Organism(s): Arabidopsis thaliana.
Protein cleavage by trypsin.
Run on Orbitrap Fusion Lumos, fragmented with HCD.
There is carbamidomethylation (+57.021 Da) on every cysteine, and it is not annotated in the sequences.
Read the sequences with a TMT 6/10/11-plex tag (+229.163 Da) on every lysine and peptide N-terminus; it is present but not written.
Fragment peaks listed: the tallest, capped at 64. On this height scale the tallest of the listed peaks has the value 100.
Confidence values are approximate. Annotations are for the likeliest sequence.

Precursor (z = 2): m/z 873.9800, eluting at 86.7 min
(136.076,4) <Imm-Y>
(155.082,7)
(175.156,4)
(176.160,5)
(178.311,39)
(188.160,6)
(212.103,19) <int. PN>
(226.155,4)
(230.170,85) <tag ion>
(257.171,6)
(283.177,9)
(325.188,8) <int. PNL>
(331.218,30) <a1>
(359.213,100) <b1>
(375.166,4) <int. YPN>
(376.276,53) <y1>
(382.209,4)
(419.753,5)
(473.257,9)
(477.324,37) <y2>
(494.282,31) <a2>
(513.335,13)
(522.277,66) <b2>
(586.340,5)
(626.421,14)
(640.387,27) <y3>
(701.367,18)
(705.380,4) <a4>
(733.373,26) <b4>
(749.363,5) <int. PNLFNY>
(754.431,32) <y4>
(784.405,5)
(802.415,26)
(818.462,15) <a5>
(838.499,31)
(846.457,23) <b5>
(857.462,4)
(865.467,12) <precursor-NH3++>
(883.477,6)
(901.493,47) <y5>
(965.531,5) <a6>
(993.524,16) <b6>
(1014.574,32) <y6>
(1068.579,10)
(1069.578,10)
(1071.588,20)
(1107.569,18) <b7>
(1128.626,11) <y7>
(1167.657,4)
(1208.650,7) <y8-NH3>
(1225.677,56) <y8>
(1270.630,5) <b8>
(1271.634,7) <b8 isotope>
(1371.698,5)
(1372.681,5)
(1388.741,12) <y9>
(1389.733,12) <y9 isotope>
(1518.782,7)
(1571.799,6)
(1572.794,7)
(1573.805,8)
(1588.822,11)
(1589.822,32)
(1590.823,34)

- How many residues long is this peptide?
  Length: 10 residues.

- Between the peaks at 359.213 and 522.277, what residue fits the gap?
  The spacing of 163.064 matches tyrosine (Y), whose residue mass is 163.063.

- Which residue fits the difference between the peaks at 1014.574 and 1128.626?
  Observed difference: 114.052. Matching residue: asparagine (N). Residue mass: 114.043.

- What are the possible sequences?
  1) EYPNLFNYTK	0.99
Likely co-fragmented peptide: NELDTVLGPGVQVTEPDLHK/3 at m/z 873.82, with 473.257: b2, 513.335: y2, 586.340: b3, 626.421: y3, 701.367: b4, 802.415: b5, 838.499: y5, 1071.588: b8, 1167.657: y8